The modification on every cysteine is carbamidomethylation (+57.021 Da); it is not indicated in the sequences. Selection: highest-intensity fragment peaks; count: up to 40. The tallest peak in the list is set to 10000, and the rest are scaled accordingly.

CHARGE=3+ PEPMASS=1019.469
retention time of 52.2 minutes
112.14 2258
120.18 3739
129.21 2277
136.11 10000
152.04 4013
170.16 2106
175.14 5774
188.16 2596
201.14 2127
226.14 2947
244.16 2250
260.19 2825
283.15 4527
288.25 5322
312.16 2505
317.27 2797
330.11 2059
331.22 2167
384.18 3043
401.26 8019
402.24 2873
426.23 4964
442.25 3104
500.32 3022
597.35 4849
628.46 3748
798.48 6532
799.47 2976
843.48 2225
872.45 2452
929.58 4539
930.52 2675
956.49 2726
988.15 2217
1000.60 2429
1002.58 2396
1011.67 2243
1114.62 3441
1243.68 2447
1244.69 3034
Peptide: VCGICGFAHSTAYTTSVEN(+0.98)AMGIQVPER - 35%; alternatively other - 65%
Labelled peaks: y1 at 175.14, y3 at 401.26, y3^2 at 201.14, y4 at 500.32, y5 at 628.46, y7 at 798.48, y8 at 929.58, y9 at 1000.60, y11 at 1244.69, b2 at 260.19, b3 at 317.27, b9 at 1002.58, b12-H2O at 1243.68, immonium F at 120.18, immonium Y at 136.11, y3 isotope at 402.24, y7 isotope at 799.47, y8 isotope at 930.52

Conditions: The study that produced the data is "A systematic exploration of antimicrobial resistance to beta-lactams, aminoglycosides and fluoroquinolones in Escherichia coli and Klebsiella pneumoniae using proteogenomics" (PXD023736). Taxonomy: Escherichia coli. Conditions of this sample: material: cell pellet; medium: Mueller-Hinton II broth; time: overnight culture. The protein sample was treated with trypsin for digestion. Fragmentation by HCD; spectra measured on Orbitrap Fusion Lumos. Expect fragment mass errors of up to 0.5 m/z.